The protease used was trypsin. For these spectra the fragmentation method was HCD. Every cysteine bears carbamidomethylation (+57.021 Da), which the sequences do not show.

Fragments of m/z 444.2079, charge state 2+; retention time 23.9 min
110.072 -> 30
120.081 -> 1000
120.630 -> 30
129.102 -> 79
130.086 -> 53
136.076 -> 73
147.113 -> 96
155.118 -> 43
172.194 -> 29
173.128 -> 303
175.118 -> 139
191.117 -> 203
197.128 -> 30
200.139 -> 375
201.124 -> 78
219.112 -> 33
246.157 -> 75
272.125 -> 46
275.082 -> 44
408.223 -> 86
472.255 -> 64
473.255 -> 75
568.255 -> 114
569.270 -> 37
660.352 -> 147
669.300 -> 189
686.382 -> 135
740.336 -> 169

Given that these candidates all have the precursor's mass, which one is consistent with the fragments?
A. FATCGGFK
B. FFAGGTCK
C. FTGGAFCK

FATCGGFK (A). Ion types: b and y; matched: 6 for A, 2 for B and 2 for C.

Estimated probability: 0.99
Identified fragments: 120.08 -> imm(F), 129.10 -> y1-H2O, 130.09 -> y1-NH3, 147.11 -> y1, 191.12 -> a2, 219.11 -> b2, 275.08 -> int(CGG), 408.22 -> y4, 568.26 -> y5, 669.30 -> y6, 740.34 -> y7